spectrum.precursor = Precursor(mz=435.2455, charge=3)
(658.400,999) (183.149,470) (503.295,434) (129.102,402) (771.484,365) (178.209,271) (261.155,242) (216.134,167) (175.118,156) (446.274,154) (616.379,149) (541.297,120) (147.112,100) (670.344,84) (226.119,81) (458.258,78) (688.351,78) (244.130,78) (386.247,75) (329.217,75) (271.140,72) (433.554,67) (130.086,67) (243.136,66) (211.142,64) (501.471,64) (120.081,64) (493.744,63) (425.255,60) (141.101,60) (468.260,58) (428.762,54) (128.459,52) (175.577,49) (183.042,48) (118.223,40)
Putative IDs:
* SKIETEIK(gg)NK 99%
Modified residues: a diglycine remnant of ubiquitin on K8
Chemical formula: C55H98N16O20
Calculated mass: 1302.7143 Da
Matched intensity: 38%
Precursor neutral mass: 1302.715 Da
Matched peaks: y3 503.295, y1-H2O 129.102, y2 261.155, b2 216.134, y4 616.379, b5-H2O 541.297, y1 147.112, b6-H2O 670.344, b4 458.258, b6 688.351, y2-NH3 244.130, b3 329.217, y1-NH3 130.086

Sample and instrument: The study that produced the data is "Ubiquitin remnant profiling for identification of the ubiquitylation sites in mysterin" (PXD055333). This sample is of Homo sapiens origin. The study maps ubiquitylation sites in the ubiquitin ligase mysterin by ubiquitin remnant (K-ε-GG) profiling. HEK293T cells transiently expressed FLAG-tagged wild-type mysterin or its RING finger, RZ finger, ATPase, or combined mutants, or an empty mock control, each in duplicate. Conditions of this sample: strain: HEK293T; material: cells; genotype: mysterin RING finger mutant (H4014N) overexpression; extract: K-ε-GG ubiquitin remnant peptide enrichment. Proteins were subjected to digestion with trypsin. Fragmentation by HCD; spectra measured on Orbitrap Fusion Lumos.